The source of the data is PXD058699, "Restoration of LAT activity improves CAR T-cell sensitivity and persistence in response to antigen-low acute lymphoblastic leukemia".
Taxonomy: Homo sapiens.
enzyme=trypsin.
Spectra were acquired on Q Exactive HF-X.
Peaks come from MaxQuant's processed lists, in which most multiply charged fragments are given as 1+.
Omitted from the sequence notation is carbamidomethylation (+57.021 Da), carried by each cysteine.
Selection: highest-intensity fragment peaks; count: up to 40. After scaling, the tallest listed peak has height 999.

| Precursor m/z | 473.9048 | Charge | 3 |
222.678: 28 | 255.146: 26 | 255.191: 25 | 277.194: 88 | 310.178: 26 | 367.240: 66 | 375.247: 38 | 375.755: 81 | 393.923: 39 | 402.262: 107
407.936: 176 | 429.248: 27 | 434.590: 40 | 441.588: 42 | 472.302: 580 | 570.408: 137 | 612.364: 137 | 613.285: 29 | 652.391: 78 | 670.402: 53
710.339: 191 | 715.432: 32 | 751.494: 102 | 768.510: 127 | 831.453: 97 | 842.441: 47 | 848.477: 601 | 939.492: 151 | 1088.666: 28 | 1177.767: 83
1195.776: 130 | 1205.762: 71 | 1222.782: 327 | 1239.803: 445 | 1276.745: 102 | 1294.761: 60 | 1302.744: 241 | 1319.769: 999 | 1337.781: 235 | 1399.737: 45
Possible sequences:
1) KS(ph)GKPPLQNNEK [highly likely, 90%]
Modifications: phosphorylation on S2
Formula: C57H99N18O22P
Backbone bonds with an ion: 2 of 11
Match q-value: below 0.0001
Species: Homo sapiens
Peak identities: 255.146 b3-H3PO4, 842.441 y7, 939.492 y8